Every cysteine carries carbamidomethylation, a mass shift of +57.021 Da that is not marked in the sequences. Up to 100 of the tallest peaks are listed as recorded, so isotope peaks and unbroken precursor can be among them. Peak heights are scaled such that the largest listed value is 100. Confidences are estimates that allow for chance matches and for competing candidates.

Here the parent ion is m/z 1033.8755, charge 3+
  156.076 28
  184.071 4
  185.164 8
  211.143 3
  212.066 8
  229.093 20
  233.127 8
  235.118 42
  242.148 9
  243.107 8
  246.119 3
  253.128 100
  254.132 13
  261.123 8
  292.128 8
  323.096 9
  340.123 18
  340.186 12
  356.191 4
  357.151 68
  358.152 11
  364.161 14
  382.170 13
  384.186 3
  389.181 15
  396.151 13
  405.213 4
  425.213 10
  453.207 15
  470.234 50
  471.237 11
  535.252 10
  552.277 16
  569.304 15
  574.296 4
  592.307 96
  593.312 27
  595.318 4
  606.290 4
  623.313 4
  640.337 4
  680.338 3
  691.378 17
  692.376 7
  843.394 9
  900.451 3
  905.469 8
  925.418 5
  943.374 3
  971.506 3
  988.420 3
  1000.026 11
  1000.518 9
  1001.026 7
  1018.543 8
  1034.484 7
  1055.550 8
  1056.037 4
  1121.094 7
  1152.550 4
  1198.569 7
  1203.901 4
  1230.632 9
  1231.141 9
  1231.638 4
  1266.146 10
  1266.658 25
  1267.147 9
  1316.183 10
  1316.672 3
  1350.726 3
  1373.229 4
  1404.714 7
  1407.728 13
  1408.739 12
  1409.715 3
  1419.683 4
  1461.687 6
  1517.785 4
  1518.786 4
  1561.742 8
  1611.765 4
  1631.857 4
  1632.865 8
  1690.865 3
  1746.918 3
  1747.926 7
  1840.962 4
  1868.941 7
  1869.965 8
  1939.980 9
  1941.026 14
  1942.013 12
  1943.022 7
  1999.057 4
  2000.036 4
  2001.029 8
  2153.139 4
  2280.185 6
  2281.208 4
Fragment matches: 156.076 [y1+]; 253.128 [y2+]; 382.170 [y3+]; 592.307 [y5+]; 691.378 [y6+]; 905.469 [y8+]; 1018.543 [y9+]; 1404.714 [y12+]; 1631.857 [y14+]; 971.506 [y17++]; 1999.057 [y18+]; 1000.026 [y18++]; 1230.632 [y22++]; 1266.146 [y23++]; 229.093 [b2+]; 357.151 [b3+]; 470.234 [b4+]; 569.304 [b5+]; 640.337 [b6+]; 235.118 [y2-H2O+]; 364.161 [y3-H2O+]; 574.296 [y5-H2O+]; 1055.550 [y19-NH3++]; 212.066 [b2-NH3+]; 340.123 [b3-NH3+]; 453.207 [b4-NH3+]; 552.277 [b5-NH3+]; 623.313 [b6-NH3+]; 680.338 [b7-NH3+]; 843.394 [b8-NH3+]; 1350.726 [b25-H2O++]; 211.143 [internal PI]; 242.148 [internal QL]; 243.107 [internal NQ]; 292.128 [internal AGY]; 340.186 [internal PIE]; 356.191 [internal NQL]; 405.213 [internal YLQ]; 425.213 [internal PNVN]; 254.132 [y2+ isotope]; 358.152 [b3+ isotope]; 471.237 [b4+ isotope]; 593.312 [y5+ isotope]; 692.376 [y6+ isotope]; 1231.141 [y22++ isotope]; 1231.638 [y22++ 2nd isotope]; 1266.658 [y23++ isotope]
Peptide matches: {"NNQLVAGYLQGPNVNLEEKIDVVPIEPH": "near certain, 99%"}
Theoretical neutral mass: 3098.6037 Da
Matched intensity: 69%
Taxon: Homo sapiens

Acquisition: Taxon: Homo sapiens. Tandem mass spectra were obtained by HCD.